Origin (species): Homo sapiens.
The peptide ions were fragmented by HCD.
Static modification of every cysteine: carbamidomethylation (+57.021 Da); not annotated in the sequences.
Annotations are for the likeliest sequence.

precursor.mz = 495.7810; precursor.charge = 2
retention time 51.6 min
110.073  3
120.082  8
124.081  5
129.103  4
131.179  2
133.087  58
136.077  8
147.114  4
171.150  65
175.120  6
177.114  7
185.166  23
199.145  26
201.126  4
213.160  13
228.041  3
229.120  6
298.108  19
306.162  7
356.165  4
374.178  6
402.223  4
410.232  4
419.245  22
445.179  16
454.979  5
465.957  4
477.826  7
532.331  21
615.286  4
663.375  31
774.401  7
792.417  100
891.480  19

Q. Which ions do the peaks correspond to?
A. y1 +R at 175.12, y2 +M at 306.16, y3 +I at 419.25, y4 +L at 532.33, y5 +M at 663.38, y6 +E at 792.42, y7 +V at 891.48, b2 +VV at 199.15, y3-NH3 at 402.22, y6-H2O at 774.40, a2 at 171.15, int VE-CO at 201.13, int VE at 229.12, int EML-H2O at 356.17, int EML at 374.18

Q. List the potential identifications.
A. VVEMLIMR, 0.99

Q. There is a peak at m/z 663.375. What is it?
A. The signal at m/z 663.375 corresponds to y5, namely the last 5 residues (MLIMR), charge 1+.

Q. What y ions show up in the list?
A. y1, y2, y3, y4, y5, y6 and y7.